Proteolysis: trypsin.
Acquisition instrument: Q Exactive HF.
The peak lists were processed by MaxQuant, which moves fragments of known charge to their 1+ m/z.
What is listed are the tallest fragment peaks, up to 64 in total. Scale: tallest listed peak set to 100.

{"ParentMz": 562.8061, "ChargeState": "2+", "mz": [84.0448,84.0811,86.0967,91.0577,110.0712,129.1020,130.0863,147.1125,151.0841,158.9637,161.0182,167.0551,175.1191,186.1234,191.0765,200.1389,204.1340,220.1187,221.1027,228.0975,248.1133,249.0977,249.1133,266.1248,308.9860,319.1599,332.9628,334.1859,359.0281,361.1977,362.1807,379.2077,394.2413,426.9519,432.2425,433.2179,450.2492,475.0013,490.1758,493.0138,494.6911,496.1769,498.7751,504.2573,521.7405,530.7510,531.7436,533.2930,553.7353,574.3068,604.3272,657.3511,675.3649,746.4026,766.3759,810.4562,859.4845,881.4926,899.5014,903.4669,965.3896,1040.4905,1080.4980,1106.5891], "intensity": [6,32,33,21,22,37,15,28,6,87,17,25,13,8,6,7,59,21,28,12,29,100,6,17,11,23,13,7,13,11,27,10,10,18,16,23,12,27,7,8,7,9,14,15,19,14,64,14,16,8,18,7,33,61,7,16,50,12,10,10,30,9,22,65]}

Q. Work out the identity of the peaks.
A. 249.0977 is b2-NH3, 746.4026 is y8, 204.1340 is y2, 859.4845 is y9, 129.1020 is y1-H2O, 86.0967 is immonium L/I, 675.3649 is y7, 84.0811 is immonium K-NH3, 248.1133 is b2-H2O, 147.1125 is y1, 362.1807 is b3-NH3, 319.1599 is y3, 433.2179 is b4-NH3, 110.0712 is immonium H, 604.3272 is y6, 266.1248 is b2, 432.2425 is y4, 130.0863 is y1-NH3, 504.2573 is b5-NH3, 498.7751 is y10 2+, 533.2930 is y5, 450.2492 is b4, 361.1977 is b3-H2O, 903.4669 is b9-H2O, 379.2077 is b3, 574.3068 is b6-H2O, 186.1234 is y2-H2O, 657.3511 is y7-H2O, 84.0448 is immonium Q-NH3

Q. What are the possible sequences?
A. QHLAAATLDGK
Match probability: 99%

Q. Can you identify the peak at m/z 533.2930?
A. m/z: 533.2930 | Ion: y5 | Description: the last 5 residues (TLDGK), charge 1+

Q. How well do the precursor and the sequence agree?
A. Calculation gives m/z 562.8066, hence an error of -0.8 ppm.

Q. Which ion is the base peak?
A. m/z 249.0977 is b2-NH3: the first 2 residues (QH), charge 1+ after loss of ammonia.

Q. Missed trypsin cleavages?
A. None were missed.